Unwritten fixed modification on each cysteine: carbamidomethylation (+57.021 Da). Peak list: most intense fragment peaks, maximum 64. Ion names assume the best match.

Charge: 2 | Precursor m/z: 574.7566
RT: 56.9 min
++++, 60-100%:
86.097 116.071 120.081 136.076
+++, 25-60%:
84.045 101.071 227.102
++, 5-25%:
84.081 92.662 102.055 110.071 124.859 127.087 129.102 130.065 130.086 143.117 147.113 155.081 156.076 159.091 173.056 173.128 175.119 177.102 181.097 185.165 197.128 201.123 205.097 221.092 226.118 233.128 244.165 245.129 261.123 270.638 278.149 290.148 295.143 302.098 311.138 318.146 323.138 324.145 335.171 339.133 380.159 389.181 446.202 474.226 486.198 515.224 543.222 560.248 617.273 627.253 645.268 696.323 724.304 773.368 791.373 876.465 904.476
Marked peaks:
mz,ion
116.071,y1
205.097,b2
645.268,b6
226.118,y2-H2O
227.102,y2-NH3
389.181,y3-H2O
627.253,b6-H2O
724.304,b7-H2O
177.102,a2
617.273,a6
318.146,internal YGP
446.202,internal GPYQ
84.045,immonium Q-NH3
101.071,immonium Q
120.081,immonium F
136.076,immonium Y
Leading candidate: FGYGYGPYQP (65%)

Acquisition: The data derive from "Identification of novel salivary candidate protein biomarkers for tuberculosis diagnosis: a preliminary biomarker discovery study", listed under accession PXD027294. organism=Homo sapiens. Proteins were subjected to digestion with trypsin. Spectra from Q Exactive, fragmentation method HCD.